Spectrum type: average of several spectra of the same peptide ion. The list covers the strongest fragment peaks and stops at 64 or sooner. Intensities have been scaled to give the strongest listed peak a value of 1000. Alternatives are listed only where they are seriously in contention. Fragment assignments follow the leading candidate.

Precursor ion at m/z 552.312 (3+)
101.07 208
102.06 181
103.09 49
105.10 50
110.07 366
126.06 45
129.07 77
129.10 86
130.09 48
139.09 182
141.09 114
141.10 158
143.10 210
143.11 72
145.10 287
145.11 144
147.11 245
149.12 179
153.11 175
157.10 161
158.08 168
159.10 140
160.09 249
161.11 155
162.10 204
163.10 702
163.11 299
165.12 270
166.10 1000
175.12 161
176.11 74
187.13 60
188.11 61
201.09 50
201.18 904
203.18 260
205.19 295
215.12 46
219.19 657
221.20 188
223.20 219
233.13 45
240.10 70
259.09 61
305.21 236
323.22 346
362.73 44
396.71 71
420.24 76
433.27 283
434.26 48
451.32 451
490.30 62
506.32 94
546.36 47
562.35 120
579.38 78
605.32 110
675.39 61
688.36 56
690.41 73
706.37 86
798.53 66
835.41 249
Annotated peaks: y1 (451.32), y2 (579.38), b1 (433.27), b2 (490.30), b3 (605.32), b4 (706.37), b5 (835.41), y2-NH3 (562.35), y3-NH3 (690.41), b4-H2O (688.36), imm(Q) (101.07), imm(E) (102.06), whole tag (305.21)
Top candidate: [+304.2054]-QGN[+0.9840]TELQQK[+304.2054]
Assignment confidence: 90%
Runners-up: nothing close
Share of listed intensity explained: 18%
Bond coverage: 7 of 8
Protein match: Putative ABC transporter arginine-binding protein 2 (artI, P30859)
Location: 211-219
Taxon: Escherichia coli

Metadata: Sample from Escherichia coli. How were the ions fragmented? By HCD.